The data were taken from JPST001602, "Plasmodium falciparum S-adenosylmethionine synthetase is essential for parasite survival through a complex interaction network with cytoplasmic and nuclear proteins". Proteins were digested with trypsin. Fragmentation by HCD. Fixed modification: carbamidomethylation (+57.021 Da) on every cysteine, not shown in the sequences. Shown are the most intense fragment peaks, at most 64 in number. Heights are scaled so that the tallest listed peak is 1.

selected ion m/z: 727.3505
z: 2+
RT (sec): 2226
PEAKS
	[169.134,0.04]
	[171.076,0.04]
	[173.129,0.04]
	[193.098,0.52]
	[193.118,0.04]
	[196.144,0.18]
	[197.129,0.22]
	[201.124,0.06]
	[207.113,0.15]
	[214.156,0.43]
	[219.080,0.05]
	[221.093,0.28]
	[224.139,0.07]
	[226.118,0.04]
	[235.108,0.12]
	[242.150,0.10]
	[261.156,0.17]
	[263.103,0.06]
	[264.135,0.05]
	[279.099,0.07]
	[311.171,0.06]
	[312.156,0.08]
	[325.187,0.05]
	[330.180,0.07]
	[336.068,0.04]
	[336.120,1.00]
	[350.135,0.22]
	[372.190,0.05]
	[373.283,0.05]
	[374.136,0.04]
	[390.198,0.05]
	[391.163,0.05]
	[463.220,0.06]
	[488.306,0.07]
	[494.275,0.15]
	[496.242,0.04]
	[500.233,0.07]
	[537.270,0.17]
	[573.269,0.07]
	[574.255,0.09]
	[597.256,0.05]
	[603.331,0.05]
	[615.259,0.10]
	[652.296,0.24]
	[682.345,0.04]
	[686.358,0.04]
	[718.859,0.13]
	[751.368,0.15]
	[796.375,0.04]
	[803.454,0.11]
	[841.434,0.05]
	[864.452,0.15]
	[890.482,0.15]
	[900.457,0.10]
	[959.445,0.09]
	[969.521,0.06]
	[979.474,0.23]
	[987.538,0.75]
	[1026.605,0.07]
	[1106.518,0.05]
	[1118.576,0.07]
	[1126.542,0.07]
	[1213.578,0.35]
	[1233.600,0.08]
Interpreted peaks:
193.10 a2
221.09 b2
336.12 b3
373.28 y3
488.31 y4
494.28 y9++
500.23 internal PSSLD
603.33 y5
615.26 internal PSSLDD
803.45 y7
890.48 y8
969.52 y9-H2O
987.54 y9
1118.58 y10
1233.60 y11
Likeliest peptide: GYDMPSSLDDLLK
Probability: 0.99
Modifications: none | Chemical formula: C63H100N14O23S | Monoisotopic mass: 1452.6806 Da | Error: +4.0 ppm | Bonds covered: 8 of 12 | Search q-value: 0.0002 | Order not shown by the fragments: G1-Y2, S7-L8, L11-K13